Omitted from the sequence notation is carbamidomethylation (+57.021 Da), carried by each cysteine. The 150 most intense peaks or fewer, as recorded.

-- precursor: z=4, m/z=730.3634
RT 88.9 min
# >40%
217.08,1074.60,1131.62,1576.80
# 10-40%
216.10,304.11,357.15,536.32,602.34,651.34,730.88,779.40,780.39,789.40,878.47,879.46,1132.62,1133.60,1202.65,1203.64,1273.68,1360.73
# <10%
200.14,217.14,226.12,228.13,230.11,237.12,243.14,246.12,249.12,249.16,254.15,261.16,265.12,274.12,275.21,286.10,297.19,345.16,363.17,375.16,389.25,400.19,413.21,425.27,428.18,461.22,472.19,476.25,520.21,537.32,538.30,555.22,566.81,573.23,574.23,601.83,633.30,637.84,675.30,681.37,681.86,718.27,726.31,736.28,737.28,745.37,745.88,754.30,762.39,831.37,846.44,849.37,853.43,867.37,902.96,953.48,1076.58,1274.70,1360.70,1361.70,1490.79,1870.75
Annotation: {"275.21": "y2", "389.25": "y3", "536.32": "y4", "779.40": "y6", "878.47": "y7", "1074.60": "y9", "1131.62": "y10", "1202.65": "y11", "601.83": "y11^2", "1273.68": "y12", "1360.73": "y13", "1576.80": "y15", "217.08": "b2", "304.11": "b3", "754.30": "b6", "762.39": "y6-NH3", "780.39": "y15-NH3^2", "286.10": "b3-H2O", "472.19": "b4-H2O", "573.23": "b5-H2O", "849.37": "b7-H2O", "216.10": "int. TN", "226.12": "int. AGP", "228.13": "int. NI", "230.11": "int. SAA", "237.12": "int. TY-CO", "243.14": "int. NK", "246.12": "int. SW-CO", "249.12": "int. FT", "254.15": "int. GPV", "261.16": "int. IF", "265.12": "int. TY", "274.12": "int. SW", "345.16": "int. FTN-H2O", "363.17": "int. FTN", "476.25": "int. IFTN", "574.23": "b5-H2O isotope", "1132.62": "y10 isotope"}
Top hit: SESWTYIFTNISESAAGPVVQDFNKK, high
Modified residues: none | Chemical formula: C132H196N32O43 | Monoisotopic mass: 2917.4134 Da | Intensity explained: 65% | Order not fixed by the main ion series: S1-E2, W4-Y6, I7-I11, S12-E13, P18-V19, Q21-D22

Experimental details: Material from Sordaria macrospora was analysed. The sample: strain: R19027 (wild type); genotype: wild type; genome: PRJNA391581; material: mycelium; time: 7 days; medium: BMM liquid medium; method: trypsin digestion, pH 8. Digestion of the proteins employed trypsin.